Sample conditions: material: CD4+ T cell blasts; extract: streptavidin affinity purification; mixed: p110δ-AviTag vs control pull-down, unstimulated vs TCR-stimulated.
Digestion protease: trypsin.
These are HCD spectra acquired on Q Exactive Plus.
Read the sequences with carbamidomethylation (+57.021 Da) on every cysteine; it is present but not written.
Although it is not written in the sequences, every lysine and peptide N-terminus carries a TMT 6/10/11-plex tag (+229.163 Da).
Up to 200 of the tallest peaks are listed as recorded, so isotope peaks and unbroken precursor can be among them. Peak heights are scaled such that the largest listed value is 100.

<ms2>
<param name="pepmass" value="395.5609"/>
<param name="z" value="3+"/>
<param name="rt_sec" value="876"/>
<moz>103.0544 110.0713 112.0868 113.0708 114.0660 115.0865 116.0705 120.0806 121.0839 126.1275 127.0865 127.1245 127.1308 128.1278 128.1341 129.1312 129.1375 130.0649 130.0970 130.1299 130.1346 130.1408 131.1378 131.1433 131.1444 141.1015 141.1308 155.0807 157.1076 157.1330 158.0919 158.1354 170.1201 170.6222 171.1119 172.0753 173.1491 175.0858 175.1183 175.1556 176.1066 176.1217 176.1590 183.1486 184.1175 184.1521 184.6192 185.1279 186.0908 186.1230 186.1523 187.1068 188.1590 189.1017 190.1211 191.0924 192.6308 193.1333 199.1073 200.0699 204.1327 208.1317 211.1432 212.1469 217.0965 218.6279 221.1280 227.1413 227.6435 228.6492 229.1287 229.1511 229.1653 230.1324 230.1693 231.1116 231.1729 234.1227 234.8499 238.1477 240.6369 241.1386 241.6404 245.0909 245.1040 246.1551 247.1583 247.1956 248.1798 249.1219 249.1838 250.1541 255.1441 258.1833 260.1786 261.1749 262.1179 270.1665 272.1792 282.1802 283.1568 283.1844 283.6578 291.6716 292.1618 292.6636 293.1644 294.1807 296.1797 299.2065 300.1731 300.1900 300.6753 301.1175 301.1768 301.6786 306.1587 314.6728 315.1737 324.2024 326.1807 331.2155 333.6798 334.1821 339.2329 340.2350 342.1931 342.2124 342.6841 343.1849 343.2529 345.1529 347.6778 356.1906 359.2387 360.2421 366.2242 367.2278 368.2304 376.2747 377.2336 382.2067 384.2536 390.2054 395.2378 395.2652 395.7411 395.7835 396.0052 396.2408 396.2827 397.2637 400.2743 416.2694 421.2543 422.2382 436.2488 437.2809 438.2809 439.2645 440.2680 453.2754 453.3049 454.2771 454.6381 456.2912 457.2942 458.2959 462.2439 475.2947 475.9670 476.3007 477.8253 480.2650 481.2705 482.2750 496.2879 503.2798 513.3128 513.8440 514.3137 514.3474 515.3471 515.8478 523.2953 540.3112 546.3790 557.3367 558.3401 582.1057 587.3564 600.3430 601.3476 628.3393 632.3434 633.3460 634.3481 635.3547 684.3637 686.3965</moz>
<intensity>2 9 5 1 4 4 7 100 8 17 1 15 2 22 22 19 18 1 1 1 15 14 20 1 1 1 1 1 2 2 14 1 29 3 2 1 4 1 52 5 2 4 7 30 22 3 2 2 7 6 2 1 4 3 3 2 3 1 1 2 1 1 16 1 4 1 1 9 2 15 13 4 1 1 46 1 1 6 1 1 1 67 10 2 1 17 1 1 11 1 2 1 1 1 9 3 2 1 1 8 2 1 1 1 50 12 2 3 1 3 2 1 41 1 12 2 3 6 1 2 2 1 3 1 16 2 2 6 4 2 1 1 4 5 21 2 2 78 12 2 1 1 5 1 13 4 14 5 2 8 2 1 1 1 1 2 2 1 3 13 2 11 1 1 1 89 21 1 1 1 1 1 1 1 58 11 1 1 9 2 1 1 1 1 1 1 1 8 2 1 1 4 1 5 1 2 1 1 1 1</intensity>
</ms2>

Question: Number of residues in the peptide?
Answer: It has 8 residues.

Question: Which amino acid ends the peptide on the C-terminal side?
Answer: Arginine, R.

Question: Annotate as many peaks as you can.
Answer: 175.1183 y1+ +R; 246.1551 y2+ +A; 359.2387 y3+ +L; 456.2912 y4+ +P; 228.6492 y4++; 557.3367 y5+ +T; 367.2278 b1+ +H; 184.1175 b1++; 481.2705 b2+ +N; 241.1386 b2++; 628.3393 b3+ +F; 314.6728 b3++; 157.1076 y1-H2O+; 158.0919 y1-NH3+; 229.1287 y2-NH3+; 342.2124 y3-NH3+; 438.2809 y4-H2O+; 439.2645 y4-NH3+; 540.3112 y5-NH3+; 270.1665 y5-H2O++; 686.3965 y6-H2O+; 306.1587 b3-NH3++; 356.1906 b4-H2O++; 339.2329 a1+; 453.2754 a2+; 600.3430 a3+; 157.1330 internal LA-CO; 171.1119 internal TP-CO; 183.1486 internal PL-CO; 185.1279 internal LA; 199.1073 internal TP; 211.1432 internal PL; 221.1280 internal FT-CO; 231.1116 internal FT-H2O; 234.1227 internal NF-CO; 249.1219 internal FT; 262.1179 internal NF; 282.1802 internal PLA; 110.0713 imm H; 112.0868 imm R-NH3; 120.0806 imm F; 230.1693 cleaved tag; 126.1275 tag reporter; 127.1245 tag reporter; 127.1308 tag reporter; 128.1278 tag reporter; 128.1341 tag reporter; 129.1312 tag reporter; 129.1375 tag reporter; 130.1299 tag reporter; 130.1346 tag reporter; 130.1408 tag reporter; 131.1378 tag reporter; 131.1433 tag reporter; 131.1444 tag reporter; 121.0839 imm F M+1; 158.1354 internal LA-CO M+1; 176.1217 y1+ M+1; 184.1521 internal PL-CO M+1; 184.6192 b1++ M+1; 212.1469 internal PL M+1; 229.1511 y4++ M+1; 230.1324 y2-NH3+ M+1; 231.1729 cleaved tag M+1; 241.6404 b2++ M+1; 247.1583 y2+ M+1; 283.1844 internal PLA M+1; 315.1737 b3++ M+1; 340.2350 a1+ M+1; 360.2421 y3+ M+1; 368.2304 b1+ M+1; 440.2680 y4-NH3+ M+1; 454.2771 a2+ M+1; 457.2942 y4+ M+1; 458.2959 y4+ M+2; 482.2750 b2+ M+1; 558.3401 y5+ M+1; 601.3476 a3+ M+1

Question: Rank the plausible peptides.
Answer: HNFTPLAR
Est. probability: 99%

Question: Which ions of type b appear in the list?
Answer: b1, b2 and b3.

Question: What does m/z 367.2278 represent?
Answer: For m/z 367.2278, the assignment is b1+: the first residue (H), charge 1+.